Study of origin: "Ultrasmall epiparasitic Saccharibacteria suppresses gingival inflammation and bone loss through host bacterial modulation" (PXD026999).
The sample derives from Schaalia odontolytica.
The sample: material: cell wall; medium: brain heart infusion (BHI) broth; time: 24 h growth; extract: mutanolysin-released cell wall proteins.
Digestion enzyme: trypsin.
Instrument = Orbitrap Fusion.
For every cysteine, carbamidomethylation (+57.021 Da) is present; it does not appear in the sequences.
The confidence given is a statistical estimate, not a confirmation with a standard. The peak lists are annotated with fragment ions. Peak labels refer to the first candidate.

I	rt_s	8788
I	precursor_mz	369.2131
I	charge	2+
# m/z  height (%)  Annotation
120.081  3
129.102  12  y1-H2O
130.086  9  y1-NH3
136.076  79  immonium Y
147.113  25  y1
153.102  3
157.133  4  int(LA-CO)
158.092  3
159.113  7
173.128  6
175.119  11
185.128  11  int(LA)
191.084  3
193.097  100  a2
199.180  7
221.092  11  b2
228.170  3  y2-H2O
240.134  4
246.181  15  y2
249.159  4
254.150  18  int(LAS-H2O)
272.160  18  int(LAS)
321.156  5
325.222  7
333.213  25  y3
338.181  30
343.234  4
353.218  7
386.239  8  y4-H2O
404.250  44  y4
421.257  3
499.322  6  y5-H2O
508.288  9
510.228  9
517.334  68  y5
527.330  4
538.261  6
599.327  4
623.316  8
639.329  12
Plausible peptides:
1. GYLASVK (99%)
Modified residues: none; Chemical formula: C34H56N8O10; Matched intensity: 74%; Bonds covered: 5 of 6; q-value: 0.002; Precursor neutral mass: 736.412 Da; Peptide ends: one end was not made by the enzyme; Order not shown by the fragments: G1-Y2